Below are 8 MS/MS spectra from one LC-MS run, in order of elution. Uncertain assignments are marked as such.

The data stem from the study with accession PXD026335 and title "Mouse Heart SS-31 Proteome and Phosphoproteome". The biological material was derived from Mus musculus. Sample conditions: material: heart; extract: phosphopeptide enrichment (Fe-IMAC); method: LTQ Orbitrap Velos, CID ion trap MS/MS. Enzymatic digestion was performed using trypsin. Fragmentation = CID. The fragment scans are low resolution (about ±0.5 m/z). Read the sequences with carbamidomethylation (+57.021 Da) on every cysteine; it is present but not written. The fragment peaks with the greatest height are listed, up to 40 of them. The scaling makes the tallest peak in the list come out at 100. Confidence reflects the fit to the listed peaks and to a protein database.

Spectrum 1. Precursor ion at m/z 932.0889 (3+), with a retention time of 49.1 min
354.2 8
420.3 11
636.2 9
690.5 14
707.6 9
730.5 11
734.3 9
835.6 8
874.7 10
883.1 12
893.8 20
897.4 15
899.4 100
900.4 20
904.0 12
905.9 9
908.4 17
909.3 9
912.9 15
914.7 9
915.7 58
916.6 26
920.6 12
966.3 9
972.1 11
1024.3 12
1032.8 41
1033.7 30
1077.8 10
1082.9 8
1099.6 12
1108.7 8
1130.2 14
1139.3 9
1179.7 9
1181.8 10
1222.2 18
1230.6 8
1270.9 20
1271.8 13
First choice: RPPS(ph)PDPNTKVSEEAESQQWDTSK with an M+1 precursor
Probability: 60%
Assignments:
- 636.2: y5
- 730.5: b6
- 899.4: prec-H3PO4+++
- 908.4: b16++
- 1032.8: y18++
- 1108.7: y9
- 1179.7: y10
- 1222.2: y21++
- 1270.9: y22++

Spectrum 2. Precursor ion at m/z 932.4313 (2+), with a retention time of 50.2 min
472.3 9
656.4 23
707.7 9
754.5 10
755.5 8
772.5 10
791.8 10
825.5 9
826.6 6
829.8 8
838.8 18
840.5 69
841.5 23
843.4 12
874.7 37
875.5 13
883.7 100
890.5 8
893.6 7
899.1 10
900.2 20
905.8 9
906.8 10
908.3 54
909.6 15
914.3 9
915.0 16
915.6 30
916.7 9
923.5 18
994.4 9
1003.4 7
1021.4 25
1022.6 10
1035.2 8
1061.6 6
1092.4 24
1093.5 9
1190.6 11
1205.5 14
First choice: ALDTNGSLAT(ph)PSPSPEAR
Probability: 80%
Alternative assignments: ALDTNGSLATPS(ph)PSPEAR (prob. 5%)
Organism: Mus musculus
Assignments, taking the likeliest candidate:
- 472.3: y4
- 656.4: y6
- 772.5: b8
- 825.5: b9-H2O
- 840.5: y8
- 841.5: y8 iso1
- 843.4: b9
- 883.7: prec-H3PO4++
- 1003.4: y9-H2O
- 1021.4: y9
- 1022.6: y9 iso1
- 1092.4: y10
- 1093.5: y10 iso1
- 1190.6: b12-H2O
- 1205.5: y11

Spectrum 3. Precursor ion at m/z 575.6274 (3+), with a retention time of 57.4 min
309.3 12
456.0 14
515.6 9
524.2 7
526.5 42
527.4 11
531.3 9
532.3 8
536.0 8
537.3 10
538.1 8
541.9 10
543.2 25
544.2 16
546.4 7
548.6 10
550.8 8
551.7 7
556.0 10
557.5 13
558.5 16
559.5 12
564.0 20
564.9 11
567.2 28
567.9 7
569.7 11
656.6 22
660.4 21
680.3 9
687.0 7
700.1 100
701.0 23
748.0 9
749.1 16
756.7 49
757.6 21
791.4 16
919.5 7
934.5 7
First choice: (fo)-GKLSYTQQMEDLKR
Probability: 80%
Assignments:
- 531.3: y4
- 569.7: prec-H2O+++
- 656.6: y10++
- 660.4: y5
- 700.1: y11++
- 756.7: y12++
- 791.4: y6
- 919.5: y7
- 934.5: b8

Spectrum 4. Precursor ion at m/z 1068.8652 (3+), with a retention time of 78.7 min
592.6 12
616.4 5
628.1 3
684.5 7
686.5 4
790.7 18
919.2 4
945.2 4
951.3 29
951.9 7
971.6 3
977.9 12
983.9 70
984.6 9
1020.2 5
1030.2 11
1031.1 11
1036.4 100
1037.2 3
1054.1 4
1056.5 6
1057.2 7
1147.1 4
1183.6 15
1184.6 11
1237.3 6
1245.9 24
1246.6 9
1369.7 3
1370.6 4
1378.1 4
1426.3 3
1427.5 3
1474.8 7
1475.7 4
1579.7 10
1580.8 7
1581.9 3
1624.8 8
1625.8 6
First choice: unidentified

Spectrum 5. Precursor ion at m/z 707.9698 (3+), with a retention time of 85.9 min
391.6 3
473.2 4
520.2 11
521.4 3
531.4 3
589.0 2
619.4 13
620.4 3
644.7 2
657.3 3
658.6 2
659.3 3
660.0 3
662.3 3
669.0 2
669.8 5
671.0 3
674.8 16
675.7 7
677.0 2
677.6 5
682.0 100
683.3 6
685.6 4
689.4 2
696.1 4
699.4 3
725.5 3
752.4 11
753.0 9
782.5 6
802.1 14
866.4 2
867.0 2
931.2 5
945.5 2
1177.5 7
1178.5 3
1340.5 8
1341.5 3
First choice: PPIELS(ph)SDEEYYVEESR
Probability: 55%
Alternative assignments: PPIELSS(ph)DEEYYVEESR (prob. 35%)
Organism: Mus musculus
Assignments, taking the likeliest candidate:
- 473.2: y7++
- 520.2: y4
- 521.4: y4 iso1
- 619.4: y5 or b6-H3PO4
- 660.0: y10++
- 689.4: a6
- 699.4: b6-H2O
- 752.4: b12++
- 753.0: b13-H3PO4++
- 782.5: y6
- 802.1: b13++
- 866.4: b14++
- 945.5: y7
- 1177.5: b10
- 1178.5: b10 iso1
- 1340.5: b11
- 1341.5: b11 iso1

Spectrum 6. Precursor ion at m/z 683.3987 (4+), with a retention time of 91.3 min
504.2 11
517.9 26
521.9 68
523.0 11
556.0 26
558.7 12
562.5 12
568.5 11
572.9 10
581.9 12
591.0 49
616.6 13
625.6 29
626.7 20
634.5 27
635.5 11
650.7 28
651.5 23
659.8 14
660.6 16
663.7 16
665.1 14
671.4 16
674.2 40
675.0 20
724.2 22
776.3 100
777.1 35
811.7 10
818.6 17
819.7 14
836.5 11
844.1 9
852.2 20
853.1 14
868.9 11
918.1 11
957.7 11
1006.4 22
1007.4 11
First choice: no confident match

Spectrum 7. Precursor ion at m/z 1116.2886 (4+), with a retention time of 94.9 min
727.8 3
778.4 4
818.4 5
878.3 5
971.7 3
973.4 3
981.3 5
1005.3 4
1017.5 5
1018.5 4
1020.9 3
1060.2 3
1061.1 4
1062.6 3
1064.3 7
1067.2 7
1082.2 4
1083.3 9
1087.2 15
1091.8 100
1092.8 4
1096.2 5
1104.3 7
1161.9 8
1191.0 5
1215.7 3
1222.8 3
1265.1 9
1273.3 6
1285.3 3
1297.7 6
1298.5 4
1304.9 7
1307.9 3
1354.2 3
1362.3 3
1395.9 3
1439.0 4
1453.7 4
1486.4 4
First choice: AQQDKPQPDSTS(ph)PEQMAREESGLDLSTPILITEQDQIRK with an M+2 precursor
Probability: 30%
Alternative assignments: AQQDKPQPDSTSPEQMAREESGLDLST(ph)PILITEQDQIRK with an M+2 precursor (prob. 15%); AQQDKPQPDSTSPEQMAREES(ph)GLDLSTPILITEQDQIRK with an M+2 precursor (prob. 10%); AQQDKPQPDS(ph)TSPEQMAREESGLDLSTPILITEQDQIRK with an M+2 precursor (prob. 5%)
Assignments, taking the likeliest candidate:
- 1017.5: y8
- 1018.5: y8 iso1
- 1064.3: y19++
- 1083.3: y28-H2O+++ or y28-NH3+++
- 1091.8: prec-H3PO4++++
- 1265.1: y33+++

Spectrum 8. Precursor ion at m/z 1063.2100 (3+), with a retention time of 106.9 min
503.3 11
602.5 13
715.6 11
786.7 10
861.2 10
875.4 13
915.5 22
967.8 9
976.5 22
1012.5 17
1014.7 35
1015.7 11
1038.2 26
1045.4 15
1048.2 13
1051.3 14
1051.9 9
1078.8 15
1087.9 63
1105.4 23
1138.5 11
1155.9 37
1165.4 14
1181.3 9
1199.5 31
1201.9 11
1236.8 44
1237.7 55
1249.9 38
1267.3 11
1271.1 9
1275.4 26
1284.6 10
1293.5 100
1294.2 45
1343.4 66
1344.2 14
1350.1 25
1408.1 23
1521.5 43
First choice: (fo)-TLSCLSTSTDAASVVHSTDLVVEAIVENLK
Probability: 85%
Organism: Mus musculus
Assignments:
- 503.3: y4
- 602.5: y5
- 715.6: y6
- 786.7: y7
- 915.5: y8
- 967.8: y18-H2O++
- 976.5: y18++
- 1012.5: y19++
- 1014.7: y9
- 1015.7: y9 iso1
- 1038.2: b20++
- 1078.8: b21-H2O++
- 1087.9: b21++
- 1105.4: y21++
- 1155.9: y22++
- 1165.4: b11
- 1199.5: y23++
- 1201.9: b23++
- 1236.8: b12 or b24++
- 1249.9: y24++
- 1293.5: y25++ or b25++
- 1343.4: b26++
- 1350.1: y26++
- 1408.1: b27++
- 1521.5: b29++ or b15